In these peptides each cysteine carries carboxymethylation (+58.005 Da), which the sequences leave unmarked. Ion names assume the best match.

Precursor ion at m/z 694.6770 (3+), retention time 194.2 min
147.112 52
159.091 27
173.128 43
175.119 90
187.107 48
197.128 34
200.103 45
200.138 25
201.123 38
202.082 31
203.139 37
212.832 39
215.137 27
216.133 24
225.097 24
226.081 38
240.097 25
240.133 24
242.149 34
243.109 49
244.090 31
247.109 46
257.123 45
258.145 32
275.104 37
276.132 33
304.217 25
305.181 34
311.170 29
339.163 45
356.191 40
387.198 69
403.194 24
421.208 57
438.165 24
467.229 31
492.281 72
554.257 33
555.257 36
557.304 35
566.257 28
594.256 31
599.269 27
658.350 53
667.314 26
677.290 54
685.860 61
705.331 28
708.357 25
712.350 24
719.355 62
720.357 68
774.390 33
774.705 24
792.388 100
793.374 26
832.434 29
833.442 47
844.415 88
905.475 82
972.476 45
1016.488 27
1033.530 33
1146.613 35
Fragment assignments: 175.119 y1 | 387.198 y3 | 557.304 y5 | 658.350 y6 | 844.415 y8 | 972.476 y9 | 187.107 a2
Putative peptide: DVQQQIAQAQQGETGLPDR
Probability correct: 90%
Error: -2.2 ppm
Bonds covered: 6 of 18
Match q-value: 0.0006
Source protein: Nesprin-1 (SYNE1, U3E960)
Position in protein: 1291-1309
Residues the ladder does not order: D1-Q10, G12-E13, G15-L16, P17-D18

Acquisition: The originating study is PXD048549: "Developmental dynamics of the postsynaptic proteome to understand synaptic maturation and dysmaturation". Species listed for the study: Callithrix jacchus and Mus musculus. Peptides were produced with trypsin as the protease. Note that the data were acquired on Q Exactive HF-X with HCD fragmentation.